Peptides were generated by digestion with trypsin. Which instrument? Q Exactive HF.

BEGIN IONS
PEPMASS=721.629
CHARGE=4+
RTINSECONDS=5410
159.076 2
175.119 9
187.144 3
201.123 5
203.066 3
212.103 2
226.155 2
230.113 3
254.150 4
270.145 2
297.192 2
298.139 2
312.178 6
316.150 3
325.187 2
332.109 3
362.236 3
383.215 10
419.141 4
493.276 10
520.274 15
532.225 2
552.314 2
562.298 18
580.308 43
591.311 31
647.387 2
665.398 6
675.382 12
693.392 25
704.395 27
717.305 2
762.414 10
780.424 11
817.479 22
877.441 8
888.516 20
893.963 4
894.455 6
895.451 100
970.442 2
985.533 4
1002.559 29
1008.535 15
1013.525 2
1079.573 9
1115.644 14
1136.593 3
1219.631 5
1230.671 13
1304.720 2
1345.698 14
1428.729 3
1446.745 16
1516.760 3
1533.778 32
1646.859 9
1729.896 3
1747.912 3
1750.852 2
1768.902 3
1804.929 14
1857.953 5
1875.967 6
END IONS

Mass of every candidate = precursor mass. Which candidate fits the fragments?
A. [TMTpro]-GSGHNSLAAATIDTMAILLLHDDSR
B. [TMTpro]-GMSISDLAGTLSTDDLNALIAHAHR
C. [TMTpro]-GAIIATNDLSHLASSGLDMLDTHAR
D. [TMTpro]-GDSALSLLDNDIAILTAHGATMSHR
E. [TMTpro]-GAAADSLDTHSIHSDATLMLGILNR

B: [TMTpro]-GMSISDLAGTLSTDDLNALIAHAHR.

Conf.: 0.99
Annotated peaks: y1 = 175.12, y2 = 312.18, y3 = 383.22, y4 = 520.27, y5 = 591.31, y6 = 704.40, y7 = 817.48, y8 = 888.52, y9 = 1002.56, y10 = 1115.64, y11 = 1230.67, y12 = 1345.70, y13 = 1446.75, y14 = 1533.78, y15 = 1646.86, y16 = 1747.91, y17 = 1804.93, y18 = 1875.97, b1 = 362.24, b2 = 493.28, b3 = 580.31, b4 = 693.39, b5 = 780.42, b6 = 895.45, b7 = 1008.54, b8 = 1079.57, b9 = 1136.59, y9-NH3 = 985.53, y13-H2O = 1428.73, y14-NH3 = 1516.76, y16-H2O = 1729.90, y17-H2O(2+) = 893.96, y17-NH3(2+) = 894.46, y18-H2O = 1857.95, b3-H2O = 562.30, b4-H2O = 675.38, b5-H2O = 762.41, b6-H2O = 877.44, b10-H2O = 1219.63, b15-H2O = 1750.85, a3 = 552.31, a4 = 665.40, internal GT = 159.08, internal SI = 201.12, internal SD = 203.07, internal AGT-H2O = 212.10, internal AGT = 230.11, internal ISD-H2O = 298.14, internal ISD = 316.15, internal TDD = 332.11, internal STDD = 419.14